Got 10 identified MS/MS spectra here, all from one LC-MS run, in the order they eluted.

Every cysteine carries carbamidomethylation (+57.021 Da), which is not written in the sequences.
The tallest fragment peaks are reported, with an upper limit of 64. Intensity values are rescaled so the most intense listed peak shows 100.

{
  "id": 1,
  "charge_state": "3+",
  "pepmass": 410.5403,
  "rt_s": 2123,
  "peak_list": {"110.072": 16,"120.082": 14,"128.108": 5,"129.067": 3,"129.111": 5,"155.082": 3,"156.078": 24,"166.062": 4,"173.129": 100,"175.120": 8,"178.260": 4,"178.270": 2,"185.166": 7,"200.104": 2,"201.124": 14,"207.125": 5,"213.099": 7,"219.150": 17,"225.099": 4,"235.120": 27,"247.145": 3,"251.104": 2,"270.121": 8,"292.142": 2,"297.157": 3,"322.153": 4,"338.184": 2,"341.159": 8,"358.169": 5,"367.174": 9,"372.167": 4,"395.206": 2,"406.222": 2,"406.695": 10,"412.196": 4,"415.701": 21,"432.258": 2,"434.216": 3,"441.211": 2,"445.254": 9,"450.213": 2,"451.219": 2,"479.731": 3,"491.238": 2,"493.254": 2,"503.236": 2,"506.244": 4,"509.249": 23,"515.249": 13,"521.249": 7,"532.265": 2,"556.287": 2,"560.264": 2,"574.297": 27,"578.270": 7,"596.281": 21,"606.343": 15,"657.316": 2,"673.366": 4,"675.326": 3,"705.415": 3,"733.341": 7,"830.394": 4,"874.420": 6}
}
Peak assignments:
156.078,y(1)
213.099,y(2)
270.121,y(3)
341.159,y(4)
412.196,y(5)
509.249,y(6)
596.281,y(7)
733.341,y(8)
367.174,y(8)++
830.394,y(9)
415.701,y(9)++
451.219,y(10)++
479.731,y(11)++
515.249,y(12)++
201.124,b(2)
578.270,y(7)-H2O
358.169,y(8)-H2O++
406.695,y(9)-H2O++
506.244,y(12)-H2O++
173.129,a(2)
129.067,int(AG)
200.104,int(AGA)
207.125,int(PH-CO)
225.099,int(HS)
235.120,int(PH)
297.157,int(AGAP)
322.153,int(PHS)
110.072,immonium H
Putative peptide: SIAGAPHSPAAGGH, probability 99%

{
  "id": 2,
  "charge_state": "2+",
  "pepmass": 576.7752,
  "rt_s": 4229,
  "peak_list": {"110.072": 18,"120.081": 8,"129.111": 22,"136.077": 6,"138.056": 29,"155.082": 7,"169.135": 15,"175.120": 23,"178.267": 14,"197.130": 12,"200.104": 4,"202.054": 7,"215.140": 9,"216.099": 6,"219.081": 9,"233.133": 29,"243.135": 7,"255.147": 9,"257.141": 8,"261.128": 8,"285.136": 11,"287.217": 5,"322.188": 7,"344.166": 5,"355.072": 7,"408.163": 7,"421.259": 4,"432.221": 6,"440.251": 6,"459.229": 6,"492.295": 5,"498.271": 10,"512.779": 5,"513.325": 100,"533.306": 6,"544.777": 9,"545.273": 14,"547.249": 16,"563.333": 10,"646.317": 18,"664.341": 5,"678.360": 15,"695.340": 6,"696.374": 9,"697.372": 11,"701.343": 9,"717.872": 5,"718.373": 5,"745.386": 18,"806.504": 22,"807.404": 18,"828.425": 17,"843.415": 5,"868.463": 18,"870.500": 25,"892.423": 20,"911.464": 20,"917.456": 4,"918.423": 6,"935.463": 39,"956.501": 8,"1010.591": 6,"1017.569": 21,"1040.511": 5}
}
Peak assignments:
175.120,y(1)
432.221,y(4)
547.249,y(5)
646.317,y(6)
745.386,y(7)
892.423,y(8)
261.128,b(2)
408.163,b(3)
828.425,y(8)-CH4SO
197.130,b(2)-CH4SO
344.166,b(3)-CH4SO
233.133,a(2)
544.777,parent-CH4SO++
Putative peptide: M(ox)IM(ox)VVDEAGR, probability 99%
Probable second peptide in the scan: AM(ox)QEDAAVFR/2 at m/z 577.27, with b(2) 219.081, y(2) 322.188, y(3) 421.259, y(4) 492.295, y(5) 563.333, y(6) 678.360, y(7) 807.404, y(8) 935.463

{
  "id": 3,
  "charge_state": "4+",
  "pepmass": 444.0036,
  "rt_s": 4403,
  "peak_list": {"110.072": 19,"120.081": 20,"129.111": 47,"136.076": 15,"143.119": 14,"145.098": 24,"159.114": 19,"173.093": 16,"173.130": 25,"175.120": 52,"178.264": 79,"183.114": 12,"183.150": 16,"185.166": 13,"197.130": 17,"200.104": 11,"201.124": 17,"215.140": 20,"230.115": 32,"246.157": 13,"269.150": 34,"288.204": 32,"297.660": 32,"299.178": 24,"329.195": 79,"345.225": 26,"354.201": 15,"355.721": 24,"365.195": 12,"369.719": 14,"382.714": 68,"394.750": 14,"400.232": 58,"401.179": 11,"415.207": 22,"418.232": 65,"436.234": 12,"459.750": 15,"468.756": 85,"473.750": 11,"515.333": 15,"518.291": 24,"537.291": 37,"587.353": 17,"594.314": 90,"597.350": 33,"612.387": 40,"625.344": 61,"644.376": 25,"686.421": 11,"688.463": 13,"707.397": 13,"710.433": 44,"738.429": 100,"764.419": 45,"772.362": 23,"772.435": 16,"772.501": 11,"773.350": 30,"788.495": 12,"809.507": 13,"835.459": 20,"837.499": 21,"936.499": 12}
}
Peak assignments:
175.120,y(1)
329.195,y(3)
400.232,y(4)
537.291,y(5)
269.150,y(5)++
594.314,y(6)
297.660,y(6)++
707.397,y(7)
354.201,y(7)++
764.419,y(8)
382.714,y(8)++
835.459,y(9)
418.232,y(9)++
936.499,y(10)
468.756,y(10)++
518.291,y(11)++
415.207,b(4)
625.344,b(6)
738.429,b(7)
369.719,b(7)++
837.499,b(8)
459.750,y(10)-H2O++
597.350,a(6)
710.433,a(7)
809.507,a(8)
145.098,int(TA-CO)
173.093,int(TA)
173.130,int(VT-CO)
183.114,int(VT-H2O)
201.124,int(VT)
230.115,int(TAG)
365.195,int(GLGH)
110.072,immonium H
Putative peptide: GSNRPLLVTAGLGHAPGR, probability 99%

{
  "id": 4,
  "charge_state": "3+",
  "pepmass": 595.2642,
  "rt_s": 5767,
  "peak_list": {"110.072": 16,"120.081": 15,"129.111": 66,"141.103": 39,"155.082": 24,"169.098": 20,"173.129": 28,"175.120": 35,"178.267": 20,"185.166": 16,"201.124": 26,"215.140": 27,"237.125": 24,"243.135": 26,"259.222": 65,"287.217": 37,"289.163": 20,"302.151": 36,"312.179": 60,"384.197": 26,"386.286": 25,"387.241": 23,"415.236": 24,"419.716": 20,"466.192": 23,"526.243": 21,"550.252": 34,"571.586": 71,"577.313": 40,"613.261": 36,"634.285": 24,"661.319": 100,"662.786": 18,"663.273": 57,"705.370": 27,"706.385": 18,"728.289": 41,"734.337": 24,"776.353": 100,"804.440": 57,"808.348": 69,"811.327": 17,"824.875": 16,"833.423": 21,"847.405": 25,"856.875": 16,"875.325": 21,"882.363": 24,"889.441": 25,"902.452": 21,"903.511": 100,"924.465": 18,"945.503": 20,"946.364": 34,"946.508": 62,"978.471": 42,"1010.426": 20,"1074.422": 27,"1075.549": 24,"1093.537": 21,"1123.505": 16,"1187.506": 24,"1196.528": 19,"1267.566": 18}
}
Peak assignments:
175.120,y(1)
466.192,y(3)
613.261,y(4)
728.289,y(5)
875.325,y(6)
946.364,y(7)
1074.422,y(8)
1187.506,y(9)
662.786,y(10)++
808.348,y(13)++
856.875,y(14)++
571.586,y(14)+++
169.098,b(2)
419.716,b(8)++
811.327,y(6)-CH4SO
882.363,y(7)-CH4SO
1010.426,y(8)-CH4SO
1123.505,y(9)-CH4SO
776.353,y(13)-CH4SO++
824.875,y(14)-CH4SO++
141.103,a(2)
526.243,int(PGYAH)
110.072,immonium H
120.081,immonium F
Putative peptide: APGYAHLQAM(ox)DFMCR, probability 99%
Probable second peptide in the scan: LSDTVASDFWPHDHR/3 at m/z 594.95, with b(2) 201.124, y(2) 312.179, y(5) 661.319, y(6) 847.405, y(9) 1196.528, y(10) 1267.566

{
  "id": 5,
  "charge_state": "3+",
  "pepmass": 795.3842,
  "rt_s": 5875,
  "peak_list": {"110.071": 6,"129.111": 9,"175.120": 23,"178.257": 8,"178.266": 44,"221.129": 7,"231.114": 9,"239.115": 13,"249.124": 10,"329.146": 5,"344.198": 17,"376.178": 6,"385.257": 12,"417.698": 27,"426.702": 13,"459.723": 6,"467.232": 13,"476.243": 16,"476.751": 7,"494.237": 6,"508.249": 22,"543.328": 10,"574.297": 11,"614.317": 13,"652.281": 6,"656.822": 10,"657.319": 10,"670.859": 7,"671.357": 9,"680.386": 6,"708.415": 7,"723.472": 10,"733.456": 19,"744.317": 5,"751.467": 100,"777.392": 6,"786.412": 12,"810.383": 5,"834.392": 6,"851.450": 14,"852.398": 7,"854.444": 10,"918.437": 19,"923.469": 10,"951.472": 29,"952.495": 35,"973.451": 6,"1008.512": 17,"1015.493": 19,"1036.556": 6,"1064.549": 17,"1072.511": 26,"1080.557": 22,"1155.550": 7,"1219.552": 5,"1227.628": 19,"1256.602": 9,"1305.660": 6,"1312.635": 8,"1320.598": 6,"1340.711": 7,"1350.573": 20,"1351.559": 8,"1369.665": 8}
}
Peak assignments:
175.120,y(1)
918.437,y(8)
459.723,y(8)++
1015.493,y(9)
508.249,y(9)++
1072.511,y(10)
1219.552,y(11)
1320.598,y(12)
652.281,b(6)
376.178,b(7)++
852.398,b(8)
426.702,b(8)++
951.472,b(9)
1064.549,b(10)
1312.635,b(12)
656.822,b(12)++
1369.665,b(13)
657.319,y(6)-NH3
854.444,y(8)-CH4SO
1008.512,y(10)-CH4SO
1155.550,y(11)-CH4SO
1256.602,y(12)-CH4SO
834.392,b(8)-H2O
417.698,b(8)-H2O++
467.232,b(9)-H2O++
574.297,b(11)-H2O++
1305.660,b(13)-CH4SO
923.469,a(9)
1036.556,a(10)
110.071,immonium H
Putative peptide: DRHGGEVTVLTM(ox)GPPM(ox)AEDALR, probability 90%

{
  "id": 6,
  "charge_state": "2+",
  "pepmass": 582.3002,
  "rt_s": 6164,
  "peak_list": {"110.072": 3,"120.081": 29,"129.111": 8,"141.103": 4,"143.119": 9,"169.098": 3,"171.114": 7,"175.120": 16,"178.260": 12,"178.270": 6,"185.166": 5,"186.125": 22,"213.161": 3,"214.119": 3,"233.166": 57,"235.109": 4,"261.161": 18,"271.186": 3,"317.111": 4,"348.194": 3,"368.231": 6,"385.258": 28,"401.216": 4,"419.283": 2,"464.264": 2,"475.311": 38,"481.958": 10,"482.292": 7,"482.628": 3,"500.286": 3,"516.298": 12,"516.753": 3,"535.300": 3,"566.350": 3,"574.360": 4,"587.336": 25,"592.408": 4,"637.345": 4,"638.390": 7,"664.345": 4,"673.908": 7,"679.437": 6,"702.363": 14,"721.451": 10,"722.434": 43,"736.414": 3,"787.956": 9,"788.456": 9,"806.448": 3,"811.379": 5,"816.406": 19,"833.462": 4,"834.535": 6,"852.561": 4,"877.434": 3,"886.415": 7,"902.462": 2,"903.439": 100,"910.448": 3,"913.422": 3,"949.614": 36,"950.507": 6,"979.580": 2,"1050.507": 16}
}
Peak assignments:
175.120,y(1)
385.258,y(3)
516.298,y(4)
587.336,y(5)
702.363,y(6)
816.406,y(7)
903.439,y(8)
1050.507,y(9)
261.161,b(2)
348.194,b(3)
368.231,y(3)-NH3
886.415,y(8)-NH3
516.753,y(9)-H2O++
233.166,a(2)
235.109,int(FS)
317.111,int(SND)
120.081,immonium F
Putative peptide: LFSNDAMPIR, probability 99%

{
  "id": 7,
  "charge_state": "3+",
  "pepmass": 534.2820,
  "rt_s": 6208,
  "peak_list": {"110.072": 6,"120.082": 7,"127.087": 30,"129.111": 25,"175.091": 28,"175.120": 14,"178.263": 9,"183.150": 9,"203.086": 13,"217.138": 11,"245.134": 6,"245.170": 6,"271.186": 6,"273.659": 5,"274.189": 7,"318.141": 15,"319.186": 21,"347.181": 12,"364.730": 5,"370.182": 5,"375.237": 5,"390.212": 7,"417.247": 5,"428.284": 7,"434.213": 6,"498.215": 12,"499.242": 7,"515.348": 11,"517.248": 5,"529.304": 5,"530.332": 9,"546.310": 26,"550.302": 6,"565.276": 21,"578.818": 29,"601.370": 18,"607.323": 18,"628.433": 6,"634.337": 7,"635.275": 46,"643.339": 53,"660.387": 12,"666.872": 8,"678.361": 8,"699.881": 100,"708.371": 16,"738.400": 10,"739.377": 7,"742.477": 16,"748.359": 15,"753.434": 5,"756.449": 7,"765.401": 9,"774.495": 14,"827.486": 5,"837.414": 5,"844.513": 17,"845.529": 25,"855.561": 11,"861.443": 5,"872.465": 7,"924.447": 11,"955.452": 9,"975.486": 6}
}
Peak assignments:
175.120,y(1)
375.237,y(3)
660.387,y(5)
872.465,y(7)
578.818,y(9)++
643.339,y(10)++
699.881,y(11)++
765.401,y(12)++
203.086,b(2)
634.337,y(10)-H2O++
175.091,a(2)
Putative peptide: AMIEQRPDWVLSR, probability 99%
Probable second peptide in the scan: GHIADAISETGFEVR/3 at m/z 534.60, with y(2) 274.189, y(4) 550.302, b(6) 565.276, y(5) 607.323, b(7) 678.361, y(6) 708.371, y(7) 837.414, y(8) 924.447

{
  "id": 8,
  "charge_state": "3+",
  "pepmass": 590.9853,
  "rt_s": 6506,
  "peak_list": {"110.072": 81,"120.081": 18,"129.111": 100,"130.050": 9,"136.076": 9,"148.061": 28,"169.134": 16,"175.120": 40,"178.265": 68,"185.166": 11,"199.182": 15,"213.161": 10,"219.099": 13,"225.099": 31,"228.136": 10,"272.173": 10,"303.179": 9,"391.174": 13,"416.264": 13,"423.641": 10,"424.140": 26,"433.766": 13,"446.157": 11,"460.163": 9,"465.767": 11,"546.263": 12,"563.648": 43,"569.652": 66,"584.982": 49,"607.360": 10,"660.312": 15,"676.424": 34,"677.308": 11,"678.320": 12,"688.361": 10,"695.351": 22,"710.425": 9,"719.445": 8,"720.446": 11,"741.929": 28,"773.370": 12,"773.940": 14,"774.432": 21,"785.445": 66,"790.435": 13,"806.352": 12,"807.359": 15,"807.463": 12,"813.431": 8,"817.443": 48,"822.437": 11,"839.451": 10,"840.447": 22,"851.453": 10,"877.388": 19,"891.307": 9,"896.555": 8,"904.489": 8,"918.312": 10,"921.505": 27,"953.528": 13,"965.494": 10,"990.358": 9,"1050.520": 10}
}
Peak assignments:
175.120,y(1)
774.432,y(6)
465.767,y(7)++
817.443,y(13)++
225.099,b(2)
710.425,y(6)-CH4SO
433.766,y(7)-CH4SO++
785.445,y(13)-CH4SO++
569.652,parent-CH4SO+++
584.982,parent-H2O+++
110.072,immonium H
120.081,immonium F
Putative peptide: HSLQIFDRPEM(ox)LLR, probability 90%

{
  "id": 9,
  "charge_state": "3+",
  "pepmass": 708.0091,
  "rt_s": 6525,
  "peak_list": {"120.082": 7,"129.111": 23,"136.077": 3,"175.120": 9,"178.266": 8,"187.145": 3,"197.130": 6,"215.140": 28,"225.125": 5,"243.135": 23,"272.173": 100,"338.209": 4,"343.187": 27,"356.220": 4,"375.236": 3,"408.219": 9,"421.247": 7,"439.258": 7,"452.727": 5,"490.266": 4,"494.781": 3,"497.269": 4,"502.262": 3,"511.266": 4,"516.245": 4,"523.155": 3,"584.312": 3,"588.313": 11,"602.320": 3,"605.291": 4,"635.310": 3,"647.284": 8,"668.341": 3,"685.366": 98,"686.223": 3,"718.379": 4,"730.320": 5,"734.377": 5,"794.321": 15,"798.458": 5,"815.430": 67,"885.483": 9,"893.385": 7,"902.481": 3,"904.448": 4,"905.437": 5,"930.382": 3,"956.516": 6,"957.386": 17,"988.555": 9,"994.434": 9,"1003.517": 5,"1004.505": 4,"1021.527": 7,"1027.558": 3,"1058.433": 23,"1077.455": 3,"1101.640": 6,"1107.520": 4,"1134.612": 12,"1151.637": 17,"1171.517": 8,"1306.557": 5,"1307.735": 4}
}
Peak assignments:
175.120,y(1)
588.313,y(5)
685.366,y(6)
343.187,y(6)++
798.458,y(7)
885.483,y(8)
956.516,y(9)
1027.558,y(10)
516.245,b(6)
668.341,y(6)-NH3
930.382,b(10)-H2O
1077.455,b(11)-H2O
1306.557,b(14)-H2O
120.082,immonium F
Putative peptide: GNSASVETDSFAASLPPSTQR, probability 90%
Probable second peptide in the scan: ELLTYMM(ox)EDPR/2 at m/z 707.33, with b(2) 243.135, y(2) 272.173, b(3) 356.220, y(6) 794.321, y(7) 957.386, y(8) 1058.433, y(9) 1171.517

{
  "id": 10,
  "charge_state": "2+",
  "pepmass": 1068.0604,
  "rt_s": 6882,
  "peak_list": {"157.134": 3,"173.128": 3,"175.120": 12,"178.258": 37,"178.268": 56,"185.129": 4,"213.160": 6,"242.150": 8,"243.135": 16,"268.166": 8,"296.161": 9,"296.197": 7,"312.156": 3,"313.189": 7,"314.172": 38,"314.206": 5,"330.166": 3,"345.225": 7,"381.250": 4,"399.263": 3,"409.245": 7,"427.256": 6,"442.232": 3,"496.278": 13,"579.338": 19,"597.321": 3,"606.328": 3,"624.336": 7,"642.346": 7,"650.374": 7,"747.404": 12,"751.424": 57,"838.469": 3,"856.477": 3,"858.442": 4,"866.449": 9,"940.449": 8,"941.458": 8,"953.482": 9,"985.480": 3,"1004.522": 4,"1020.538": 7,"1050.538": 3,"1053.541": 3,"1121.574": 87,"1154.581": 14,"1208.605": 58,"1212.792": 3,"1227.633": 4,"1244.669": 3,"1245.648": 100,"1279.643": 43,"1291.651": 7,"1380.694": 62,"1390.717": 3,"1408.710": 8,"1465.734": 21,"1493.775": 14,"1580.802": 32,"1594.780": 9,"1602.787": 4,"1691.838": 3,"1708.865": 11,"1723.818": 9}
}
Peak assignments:
175.120,y(1)
345.225,y(3)
579.338,y(5)
650.374,y(6)
751.424,y(7)
866.449,y(8)
953.482,y(9)
1121.574,y(11)
1208.605,y(12)
1279.643,y(13)
1380.694,y(14)
1493.775,y(15)
1580.802,y(16)
1708.865,y(17)
243.135,b(2)
314.172,b(3)
427.256,b(4)
642.346,b(6)
856.477,b(8)
1691.838,y(17)-NH3
296.161,b(3)-H2O
409.245,b(4)-H2O
624.336,b(6)-H2O
838.469,b(8)-H2O
399.263,a(4)
157.134,int(LA-CO)
185.129,int(LA)
242.150,int(IQ)
313.189,int(AIQ)
Putative peptide: ELAIQSLTASPASDTAPHGIR, probability 99%

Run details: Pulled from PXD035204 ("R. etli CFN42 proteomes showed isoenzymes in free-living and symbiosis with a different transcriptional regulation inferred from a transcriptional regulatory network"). Organism of origin: Rhizobium etli CFN 42. Comparative proteomics of Rhizobium etli CFN42 grown free-living for 6 h in ammonium-succinate minimal medium versus bacteroids isolated from Phaseolus vulgaris nodules at 18 days post-inoculation. Protein profiles were used to identify condition-specific isoenzymes and to infer transcriptional regulatory networks for each state. Conditions of this sample: strain: CFN42; material: bacteroids from root nodules; setting: symbiosis with Phaseolus vulgaris; time: 18 days post-inoculation. Digestion: trypsin. MS instrument: LTQ | fragmentation: HCD.